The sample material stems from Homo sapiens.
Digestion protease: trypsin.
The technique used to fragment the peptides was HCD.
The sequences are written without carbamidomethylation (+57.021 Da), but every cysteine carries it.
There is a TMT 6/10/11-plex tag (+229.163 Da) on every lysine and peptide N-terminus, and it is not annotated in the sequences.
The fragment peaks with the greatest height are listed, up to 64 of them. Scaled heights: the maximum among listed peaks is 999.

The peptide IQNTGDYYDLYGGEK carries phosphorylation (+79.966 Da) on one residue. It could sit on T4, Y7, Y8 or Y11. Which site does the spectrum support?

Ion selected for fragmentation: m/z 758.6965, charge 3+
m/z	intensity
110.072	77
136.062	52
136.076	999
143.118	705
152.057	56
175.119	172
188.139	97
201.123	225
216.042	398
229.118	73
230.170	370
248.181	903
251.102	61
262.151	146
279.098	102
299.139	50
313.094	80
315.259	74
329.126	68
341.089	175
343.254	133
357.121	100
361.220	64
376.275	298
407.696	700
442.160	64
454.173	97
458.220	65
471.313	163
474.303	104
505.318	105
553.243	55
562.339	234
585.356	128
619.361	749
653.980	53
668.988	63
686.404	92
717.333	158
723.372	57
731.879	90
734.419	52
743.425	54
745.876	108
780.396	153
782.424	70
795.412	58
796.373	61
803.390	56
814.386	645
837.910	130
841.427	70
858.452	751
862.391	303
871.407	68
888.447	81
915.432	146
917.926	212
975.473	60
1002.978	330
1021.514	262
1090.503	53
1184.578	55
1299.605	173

The modification resides on Y11; written in full, IQNTGDYYDLY(+79.97)GGEK. Supporting ion data: y(5) at 862.391, y(6) at 975.473 and b(9) at 1299.605. Fit: Y11, not Y8. y(5) at 862.391, b(7) at 1021.514 and b(9) at 1299.605: consistent with Y11, not with Y7. Localization to Y11 is in line with b(6) at 858.452, y(5) at 862.391 and b(7) at 1021.514; localization to T4 is not.

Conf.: 99%
Fragment assignments:
y(1): 376.275
y(2): 505.318
y(3): 562.339
y(4): 619.361
y(5): 862.391
y(6): 975.473
y(7): 1090.503
b(1): 343.254
b(2): 471.313
b(3): 585.356
b(4): 686.404
b(5): 743.425
b(6): 858.452
b(7): 1021.514
b(8): 1184.578
b(9): 1299.605
b(6)-NH3: 841.427
a(1): 315.259
internal DYY: 442.160
imm. Y: 136.076
imm. Y(ph): 216.042
cleaved tag: 230.170